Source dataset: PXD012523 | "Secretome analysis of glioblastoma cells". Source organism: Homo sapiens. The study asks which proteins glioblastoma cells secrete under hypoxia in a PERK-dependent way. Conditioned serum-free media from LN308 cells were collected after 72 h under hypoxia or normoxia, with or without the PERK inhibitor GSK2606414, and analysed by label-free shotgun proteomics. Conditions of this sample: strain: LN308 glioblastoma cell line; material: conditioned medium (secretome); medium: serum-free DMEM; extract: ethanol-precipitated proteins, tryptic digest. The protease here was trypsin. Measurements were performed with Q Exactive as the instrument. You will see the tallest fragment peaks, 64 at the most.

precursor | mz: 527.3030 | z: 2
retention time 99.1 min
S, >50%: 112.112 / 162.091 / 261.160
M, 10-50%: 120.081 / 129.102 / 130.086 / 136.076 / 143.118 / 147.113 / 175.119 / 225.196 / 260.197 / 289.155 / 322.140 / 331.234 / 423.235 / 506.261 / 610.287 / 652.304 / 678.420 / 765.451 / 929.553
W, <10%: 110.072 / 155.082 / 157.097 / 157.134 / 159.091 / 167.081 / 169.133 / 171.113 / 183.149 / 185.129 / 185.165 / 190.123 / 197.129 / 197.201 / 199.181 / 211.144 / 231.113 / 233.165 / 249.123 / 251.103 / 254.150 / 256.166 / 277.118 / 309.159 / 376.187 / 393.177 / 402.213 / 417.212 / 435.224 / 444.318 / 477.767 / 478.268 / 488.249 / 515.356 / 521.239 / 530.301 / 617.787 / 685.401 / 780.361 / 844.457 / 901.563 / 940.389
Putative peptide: (+26)-VYSYALALK
Estimated probability: 0.85
Alternatives: something else (0.15)
Modifications: an acetaldehyde adduct on the N-terminus
Monoisotopic mass: 1052.5906 Da
Error: +0.8 ppm
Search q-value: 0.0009
Measured neutral mass: 1052.591 Da
Peak annotations: a2 (261.160) | y7 (765.451) | y1-H2O (129.102) | imm Y (136.076) | y1 (147.113) | int(SYA) (322.140) | b2 (289.155) | y3 (331.234) | b5 (610.287) | y2 (260.197) | y1-NH3 (130.086) | y6 (678.420) | int(SYAL) (435.224) | y5 (515.356) | y4 (444.318) | b3 (376.187) | int(ALA) (256.166) | b4-H2O (521.239)